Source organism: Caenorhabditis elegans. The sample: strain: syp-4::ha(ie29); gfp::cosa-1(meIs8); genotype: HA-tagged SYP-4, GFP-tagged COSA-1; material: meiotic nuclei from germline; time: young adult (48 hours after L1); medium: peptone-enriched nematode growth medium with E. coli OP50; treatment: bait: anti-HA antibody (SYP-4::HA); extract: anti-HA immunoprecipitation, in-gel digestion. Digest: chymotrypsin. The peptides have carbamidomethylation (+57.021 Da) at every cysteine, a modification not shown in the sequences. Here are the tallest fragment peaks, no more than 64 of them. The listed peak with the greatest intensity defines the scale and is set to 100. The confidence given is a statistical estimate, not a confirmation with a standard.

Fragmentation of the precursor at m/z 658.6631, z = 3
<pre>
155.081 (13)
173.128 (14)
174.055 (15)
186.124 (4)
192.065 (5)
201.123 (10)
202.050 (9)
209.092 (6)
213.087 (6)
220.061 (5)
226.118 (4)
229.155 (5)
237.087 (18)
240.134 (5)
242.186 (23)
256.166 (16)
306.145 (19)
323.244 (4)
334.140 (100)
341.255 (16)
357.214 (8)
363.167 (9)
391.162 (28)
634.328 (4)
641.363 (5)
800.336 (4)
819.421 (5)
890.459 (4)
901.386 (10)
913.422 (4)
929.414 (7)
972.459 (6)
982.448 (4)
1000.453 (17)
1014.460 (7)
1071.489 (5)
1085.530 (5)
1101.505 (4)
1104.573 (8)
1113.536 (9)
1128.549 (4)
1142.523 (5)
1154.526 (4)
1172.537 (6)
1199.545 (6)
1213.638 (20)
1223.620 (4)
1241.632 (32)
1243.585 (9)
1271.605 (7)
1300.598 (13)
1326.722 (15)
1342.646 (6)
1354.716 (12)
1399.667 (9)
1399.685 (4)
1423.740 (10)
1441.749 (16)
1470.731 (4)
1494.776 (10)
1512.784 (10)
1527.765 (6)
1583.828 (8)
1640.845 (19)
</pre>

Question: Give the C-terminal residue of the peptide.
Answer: Tryptophan, i.e. W.

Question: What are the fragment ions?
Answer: 237.09 [y1], 334.14 [y2], 391.16 [y3], 242.19 [b2], 341.26 [b3], 1104.57 [b10], 1241.63 [b11], 1354.72 [b12], 1441.75 [b13], 1512.78 [b14], 1583.83 [b15], 1640.85 [b16], 323.24 [b3-H2O], 1223.62 [b11-H2O], 1423.74 [b13-H2O], 1494.78 [b14-H2O], 1213.64 [a11], 1326.72 [a12], 155.08 [int GP], 173.13 [int VT-CO], 186.12 [int GK], 201.12 [int VT], 226.12 [int AGP]

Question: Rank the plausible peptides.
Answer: IKVTGKCTTDHISAAGPW[Dioxidation] 90%

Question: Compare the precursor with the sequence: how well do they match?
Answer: With a calculated m/z of 658.6632, the error comes to -0.1 ppm.